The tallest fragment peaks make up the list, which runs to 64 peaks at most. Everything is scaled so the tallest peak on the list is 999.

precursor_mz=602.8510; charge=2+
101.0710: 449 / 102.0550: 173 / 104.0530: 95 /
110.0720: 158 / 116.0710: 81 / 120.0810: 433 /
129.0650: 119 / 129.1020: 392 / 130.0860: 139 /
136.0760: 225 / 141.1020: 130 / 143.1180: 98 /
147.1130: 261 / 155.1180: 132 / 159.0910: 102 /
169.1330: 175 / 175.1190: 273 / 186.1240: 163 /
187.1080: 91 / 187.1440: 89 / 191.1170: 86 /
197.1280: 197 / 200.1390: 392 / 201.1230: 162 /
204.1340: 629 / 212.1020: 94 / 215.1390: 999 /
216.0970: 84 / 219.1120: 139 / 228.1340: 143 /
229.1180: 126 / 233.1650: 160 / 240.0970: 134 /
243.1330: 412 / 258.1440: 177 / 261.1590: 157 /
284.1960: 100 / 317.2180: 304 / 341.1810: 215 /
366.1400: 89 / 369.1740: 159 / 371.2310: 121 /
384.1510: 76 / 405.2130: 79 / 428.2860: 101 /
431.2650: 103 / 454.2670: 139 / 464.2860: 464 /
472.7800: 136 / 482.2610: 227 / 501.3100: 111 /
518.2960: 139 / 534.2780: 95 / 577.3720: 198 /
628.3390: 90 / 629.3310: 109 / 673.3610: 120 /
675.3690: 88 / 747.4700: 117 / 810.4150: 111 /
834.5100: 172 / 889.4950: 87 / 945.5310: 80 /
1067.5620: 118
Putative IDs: {"LEQSGLIFIGK": "confident"}
Calculated mass: 1203.6863 Da
Precursor error: +0.9 ppm
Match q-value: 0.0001
From protein: CTP synthase (pyr-7, Q7RZV2)
Species: Neurospora crassa
Measured neutral mass: 1203.687 Da
Residues whose order the peaks leave open: L1-E2, G5-L6
Ions assigned:
* 215.1390 = a2
* 204.1340 = y2
* 464.2860 = y4
* 101.0710 = imm Q
* 120.0810 = imm F
* 243.1330 = b2
* 129.1020 = y1-H2O
* 317.2180 = y3
* 147.1130 = y1
* 577.3720 = y5
* 258.1440 = int. SGL
* 102.0550 = imm E
* 834.5100 = y8
* 186.1240 = y2-H2O
* 130.0860 = y1-NH3
* 472.7800 = y9-H2O^2
* 371.2310 = int. SGLI
* 747.4700 = y7
* 431.2650 = int. GLIF
* 284.1960 = int. GLI
* 187.1080 = y2-NH3
* 628.3390 = b6
* 945.5310 = y9-NH3

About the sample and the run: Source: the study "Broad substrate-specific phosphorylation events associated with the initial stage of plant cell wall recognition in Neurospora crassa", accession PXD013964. Sample source (organism): Neurospora crassa. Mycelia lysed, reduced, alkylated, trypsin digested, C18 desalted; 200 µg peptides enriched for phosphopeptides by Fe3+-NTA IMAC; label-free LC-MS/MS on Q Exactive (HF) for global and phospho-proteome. Experimental condition: strain: FGSC 2489; genotype: wild type; medium: Vogel's salts, pre-grown on 2% sucrose; treatment: glucomannodextrins; dose: 2 mM; time: 2 minute. The protein sample was treated with trypsin for digestion.